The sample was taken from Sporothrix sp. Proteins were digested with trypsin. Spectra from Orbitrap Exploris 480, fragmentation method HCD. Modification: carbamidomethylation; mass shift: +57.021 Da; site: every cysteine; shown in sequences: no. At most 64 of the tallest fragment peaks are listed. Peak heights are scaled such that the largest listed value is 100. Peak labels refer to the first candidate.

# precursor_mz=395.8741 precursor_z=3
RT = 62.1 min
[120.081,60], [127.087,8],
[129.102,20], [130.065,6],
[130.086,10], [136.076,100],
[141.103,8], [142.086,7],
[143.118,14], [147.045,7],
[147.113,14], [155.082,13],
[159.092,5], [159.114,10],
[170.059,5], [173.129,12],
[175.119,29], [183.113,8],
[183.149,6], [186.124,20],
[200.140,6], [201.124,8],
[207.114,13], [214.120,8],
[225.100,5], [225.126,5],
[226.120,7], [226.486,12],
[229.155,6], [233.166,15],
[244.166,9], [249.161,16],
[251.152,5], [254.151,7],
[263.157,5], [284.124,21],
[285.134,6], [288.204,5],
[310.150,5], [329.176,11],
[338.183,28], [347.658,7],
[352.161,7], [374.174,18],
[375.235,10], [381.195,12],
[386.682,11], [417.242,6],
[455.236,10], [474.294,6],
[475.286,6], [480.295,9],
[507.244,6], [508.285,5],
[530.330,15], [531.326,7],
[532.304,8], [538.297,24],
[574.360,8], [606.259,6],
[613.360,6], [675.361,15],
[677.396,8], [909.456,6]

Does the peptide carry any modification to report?
No modification to report.

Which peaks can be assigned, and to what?
y1 +R	175.119
y2 +L	288.204
y4 +SY	538.297
y5 +H	675.361
y5^2+	338.183
y7 +SF	909.456
y7^2+	455.236
y5-H2O^2+	329.176
a2	249.161
F immonium	120.081
Y immonium	136.076

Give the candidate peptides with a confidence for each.
YLSFHSYLR
ID confidence: very high
Lower-ranked matches: n/a